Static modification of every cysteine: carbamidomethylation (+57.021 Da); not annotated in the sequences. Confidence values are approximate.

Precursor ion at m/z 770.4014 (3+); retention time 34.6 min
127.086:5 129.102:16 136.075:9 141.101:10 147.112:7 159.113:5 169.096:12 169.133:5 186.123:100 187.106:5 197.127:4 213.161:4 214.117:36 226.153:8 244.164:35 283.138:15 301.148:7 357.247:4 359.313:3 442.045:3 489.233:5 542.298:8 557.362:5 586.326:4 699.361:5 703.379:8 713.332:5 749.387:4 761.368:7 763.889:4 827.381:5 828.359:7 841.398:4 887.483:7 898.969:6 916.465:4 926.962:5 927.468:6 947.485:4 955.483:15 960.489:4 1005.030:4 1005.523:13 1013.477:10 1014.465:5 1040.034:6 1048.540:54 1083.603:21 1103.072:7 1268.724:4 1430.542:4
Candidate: NVSVNFNEHGKPVGTGDVTLPK [90%]
Monoisotopic mass: 2308.1812 Da
Precursor mass error: +0.5 ppm
Intensity explained: 73%
Backbone bonds with an ion: 11 of 21
Organism: Caenorhabditis elegans
Observed mass: 2308.182 Da
Fragment matches: 147.112 is y1 | 244.164 is y2 | 357.247 is y3 | 557.362 is y5 | 887.483 is y9 | 1083.603 is y11 | 542.298 is y11^2 | 1268.724 is y13 | 703.379 is y14^2 | 955.483 is y18^2 | 1005.030 is y19^2 | 1048.540 is y20^2 | 699.361 is y20^3 | 214.117 is b2 | 301.148 is b3 | 129.102 is y1-H2O | 226.153 is y2-H2O | 1040.034 is y20-NH3^2 | 283.138 is b3-H2O | 186.123 is a2 | 159.113 is VS-CO internal | 169.096 is VS-H2O internal | 169.133 is PV-CO internal | 187.106 is VS internal | 197.127 is PV internal

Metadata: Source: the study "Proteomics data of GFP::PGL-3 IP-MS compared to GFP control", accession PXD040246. Sample species: Caenorhabditis elegans. Immunoprecipitation-mass spectrometry was used to identify protein components of PGL granules in heat-stressed Caenorhabditis elegans embryos. GFP::PGL-3 was pulled down with GFP-Trap beads from extracts of embryos grown at 26 °C and compared with a GFP-only control pull-down. Sample conditions: material: embryos; treatment: heat stress (26 °C); extract: GFP-Trap immunoprecipitation. Protein cleavage by trypsin. Instrument and fragmentation method: Orbitrap Exploris 480, HCD.